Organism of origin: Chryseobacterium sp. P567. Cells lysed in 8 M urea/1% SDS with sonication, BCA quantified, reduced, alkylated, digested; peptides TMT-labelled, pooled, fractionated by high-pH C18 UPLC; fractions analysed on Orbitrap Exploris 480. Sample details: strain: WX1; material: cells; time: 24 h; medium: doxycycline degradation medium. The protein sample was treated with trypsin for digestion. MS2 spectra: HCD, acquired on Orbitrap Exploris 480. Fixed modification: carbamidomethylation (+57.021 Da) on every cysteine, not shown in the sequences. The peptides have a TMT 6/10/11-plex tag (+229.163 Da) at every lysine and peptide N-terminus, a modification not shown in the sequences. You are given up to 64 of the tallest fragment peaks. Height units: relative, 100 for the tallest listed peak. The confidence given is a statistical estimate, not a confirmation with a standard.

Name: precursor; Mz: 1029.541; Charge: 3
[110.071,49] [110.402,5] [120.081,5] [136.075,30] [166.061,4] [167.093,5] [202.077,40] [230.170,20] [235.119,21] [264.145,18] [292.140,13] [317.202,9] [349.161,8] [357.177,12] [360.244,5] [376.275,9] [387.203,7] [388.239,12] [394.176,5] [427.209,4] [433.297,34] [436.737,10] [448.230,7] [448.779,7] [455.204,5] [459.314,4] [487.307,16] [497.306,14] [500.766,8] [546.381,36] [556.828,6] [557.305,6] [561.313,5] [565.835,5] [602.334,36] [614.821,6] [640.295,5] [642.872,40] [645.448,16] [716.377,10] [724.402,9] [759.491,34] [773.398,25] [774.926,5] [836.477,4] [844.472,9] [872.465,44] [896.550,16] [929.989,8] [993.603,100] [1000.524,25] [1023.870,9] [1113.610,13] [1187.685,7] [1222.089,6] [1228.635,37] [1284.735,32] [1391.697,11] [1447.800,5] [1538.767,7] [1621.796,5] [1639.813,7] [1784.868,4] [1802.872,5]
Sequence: SAVDNGVQLDYFTYPGHPHNVIGK
Chance of being right: 0.99
Not ruled out: none
Modifications: only the fixed ones
Elemental formula: C135[13C]8H214N34[15N]2O40
Matched intensity: 86%
Neutral mass: 3085.601 Da
Residues the ladder does not order: none
Assigned peaks: immonium H = 110.071, immonium F = 120.081, immonium Y = 136.075, tag ion = 230.170, internal HP = 235.119, internal PGH = 292.140, b1 = 317.202, internal PHN = 349.161, internal QLD = 357.177, a2 = 360.244, y1 = 376.275, b2 = 388.239, y2 = 433.297, internal PHNV = 448.230, y6 2+ = 448.779, internal YPGH = 455.204, a3 = 459.314, b3 = 487.307, y7 2+ = 497.306, y3 = 546.381, internal PHNVI = 561.313, y8 2+ = 565.835, b4 = 602.334, internal PGHPHN = 640.295, y10 2+ = 642.872, y4 = 645.448, b5 = 716.377, y11 2+ = 724.402, y5 = 759.491, b6 = 773.398, y12 2+ = 774.926, a7 = 844.472, b7 = 872.465, y6 = 896.550, y14 2+ = 929.989, y7 = 993.603, b8 = 1000.524, parent-NH3 3+ = 1023.870, b9 = 1113.610, y9 = 1187.685, b10 = 1228.635, y10 = 1284.735, b11 = 1391.697, y11 = 1447.800, b12 = 1538.767, b13-H2O = 1621.796, b13 = 1639.813, b14-H2O = 1784.868, b14 = 1802.872